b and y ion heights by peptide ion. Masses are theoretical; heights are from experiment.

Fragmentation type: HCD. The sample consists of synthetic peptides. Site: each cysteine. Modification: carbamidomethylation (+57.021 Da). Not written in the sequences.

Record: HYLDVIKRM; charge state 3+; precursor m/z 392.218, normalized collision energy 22
{274.173, 12} y4(2+)
{301.130, 12} b2
{323.707, 100} y5(2+)
{434.254, 75} y3
{437.763, 25} y7(2+)
{519.294, 62} y8(2+)
{529.241, 88} b4
{547.338, 38} y4
{628.309, 50} b5

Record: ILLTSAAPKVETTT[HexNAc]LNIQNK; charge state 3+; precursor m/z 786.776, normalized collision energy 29
{147.113, 5} y1
{227.175, 100} b2
{261.156, 30} y2
{340.259, 16} b3
{389.214, 23} y3
{441.307, 6} b4
{502.298, 20} y4
{599.376, 9} b6
{616.341, 22} y5
{663.387, 5} b13(2+)
{670.413, 10} b7
{985.556, 7} b17(2+)
{1010.034, 9} y17(2+)
{1066.576, 18} y18(2+)

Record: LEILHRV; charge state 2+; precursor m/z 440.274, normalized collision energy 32
{118.086, 4} y1
{243.134, 75} b2
{262.669, 8} y4(2+)
{274.187, 11} y2
{319.211, 10} y5(2+)
{356.218, 5} b3
{383.732, 7} y6(2+)
{411.246, 51} y3
{524.330, 81} y4
{637.414, 100} y5
{766.457, 43} y6

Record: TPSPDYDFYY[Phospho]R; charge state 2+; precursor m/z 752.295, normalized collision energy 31
{175.119, 41} y1
{199.108, 42} b2
{286.140, 16} b3
{581.212, 16} y3
{609.729, 65} y8(2+)
{653.245, 26} y9(2+)
{701.771, 14} y10(2+)
{728.280, 41} y4
{843.307, 36} y5
{1006.371, 50} y6
{1121.398, 37} y7
{1218.450, 100} y8
{1305.482, 36} y9

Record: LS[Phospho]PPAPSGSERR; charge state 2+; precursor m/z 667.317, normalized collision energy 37
{175.119, 56} y1
{331.220, 22} y2
{394.704, 20} y7(2+)
{430.223, 5} y8(2+)
{478.749, 32} y9(2+)
{527.275, 100} y10(2+)
{604.316, 6} y5
{691.348, 3} y6
{788.401, 50} y7
{859.438, 14} y8
{956.491, 70} y9

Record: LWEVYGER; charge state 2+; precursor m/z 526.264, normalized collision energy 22
{175.119, 2} y1
{300.171, 64} b2
{312.161, 2} y5(2+)
{361.183, 11} y3
{429.213, 19} b3
{469.722, 13} y7(2+)
{524.246, 27} y4
{528.282, 7} b4
{623.315, 28} y5
{691.345, 2} b5
{752.357, 100} y6
{938.437, 9} y7

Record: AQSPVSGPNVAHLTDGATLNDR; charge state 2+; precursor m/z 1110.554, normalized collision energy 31
{175.119, 35} y1
{200.103, 15} b2
{287.135, 12} b3
{404.189, 12} y3
{483.256, 9} b5
{517.273, 9} y4
{618.321, 18} y5
{627.310, 9} b7
{746.379, 94} y7
{797.403, 18} y15(2+)
{825.913, 35} y16(2+)
{861.406, 18} y8
{869.429, 44} y17(2+)
{918.964, 9} y18(2+)
{937.474, 12} b10
{962.454, 38} y9
{967.490, 100} y19(2+)
{1011.006, 68} y20(2+)
{1075.538, 44} y10
{1145.570, 18} b12
{1212.597, 56} y11
{1283.634, 59} y12
{1474.729, 18} b15
{1593.798, 18} y15
{1650.819, 21} y16
{1737.851, 18} y17